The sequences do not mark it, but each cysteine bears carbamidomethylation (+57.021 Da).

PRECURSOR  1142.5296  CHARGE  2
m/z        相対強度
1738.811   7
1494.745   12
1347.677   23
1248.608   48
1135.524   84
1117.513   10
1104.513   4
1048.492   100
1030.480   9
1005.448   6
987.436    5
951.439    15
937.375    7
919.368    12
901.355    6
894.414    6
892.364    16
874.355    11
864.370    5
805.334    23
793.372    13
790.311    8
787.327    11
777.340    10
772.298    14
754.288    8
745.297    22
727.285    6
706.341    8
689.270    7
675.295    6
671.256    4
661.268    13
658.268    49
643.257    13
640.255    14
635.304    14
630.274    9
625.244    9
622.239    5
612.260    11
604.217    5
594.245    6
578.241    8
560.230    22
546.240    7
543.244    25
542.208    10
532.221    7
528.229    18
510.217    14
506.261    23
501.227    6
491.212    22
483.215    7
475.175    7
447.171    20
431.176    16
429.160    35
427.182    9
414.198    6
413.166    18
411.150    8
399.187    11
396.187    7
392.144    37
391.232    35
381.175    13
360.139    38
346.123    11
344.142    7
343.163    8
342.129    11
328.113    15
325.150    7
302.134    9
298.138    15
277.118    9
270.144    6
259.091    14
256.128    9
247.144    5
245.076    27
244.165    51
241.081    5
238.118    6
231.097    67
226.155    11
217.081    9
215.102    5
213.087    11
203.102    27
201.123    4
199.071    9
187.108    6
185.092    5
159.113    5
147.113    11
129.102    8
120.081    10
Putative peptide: TEESVDEFVISPGTSAEDFPK
Estimated probability: 99%
Modifications: none; Precursor mass error: +0.7 ppm; Explained intensity: 71%; Protein match: LOW QUALITY PROTEIN: tetratricopeptide repeat protein 1-like (LOC118278564, A0A9R0DHP4); Protein positions: 30-50; Precursor neutral mass: 2283.045 Da
Matched peaks:
* 1048.492 = y10
* 1135.524 = y11
* 231.097 = b2
* 244.165 = y2
* 1248.608 = y12
* 360.139 = b3
* 392.144 = internal-DEF
* 429.160 = b4-H2O
* 391.232 = y3
* 245.076 = internal-DE
* 203.102 = a2
* 543.244 = internal-PGTSAE
* 1347.677 = y13
* 506.261 = y4
* 491.212 = internal-VDEF
* 447.171 = b4
* 528.229 = b5-H2O
* 431.176 = internal-ESVD
* 328.113 = internal-EES-H2O
* 951.439 = y9
* 635.304 = y5
* 259.091 = internal-EE
* 772.298 = b7-H2O
* 643.257 = b6-H2O
* 661.268 = b6
* 793.372 = y7
* 919.368 = b8-H2O
* 1494.745 = y14
* 147.113 = y1
* 342.129 = b3-H2O
* 226.155 = y2-H2O
* 213.087 = b2-H2O
* 346.123 = internal-EES
* 1117.513 = y11-H2O
* 120.081 = F immonium
* 199.071 = internal-ES-H2O
* 277.118 = internal-EF
* 217.081 = internal-ES
* 302.134 = internal-SVD
* 256.128 = internal-PGT
* 1030.480 = y10-H2O
* 706.341 = y6
* 790.311 = b7
* 129.102 = y1-H2O
* 343.163 = internal-SPGT
* 344.142 = internal-VDE
* 546.240 = b5
* 1738.811 = y16
* 937.375 = b8
* 894.414 = y8
* 414.198 = internal-PGTSA
* 187.108 = internal-SV
* 238.118 = internal-PGT-H2O
* 215.102 = internal-VD
* 241.081 = internal-EE-H2O
* 185.092 = internal-SP
* 247.144 = internal-FV
* 159.113 = internal-SV-CO
* 201.123 = internal-IS

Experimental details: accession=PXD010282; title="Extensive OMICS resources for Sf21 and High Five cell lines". Organisms in this study: Spodoptera frugiperda and Trichoplusia ni. Recorded for this sample: strain: Sf21; material: cells; extract: tryptic peptides, high pH reversed-phase prefractionated; method: MaxQuant Andromeda peak list, HCD FTMS. Digest: trypsin. The software merged each recognised isotope cluster into one peak at charge 1.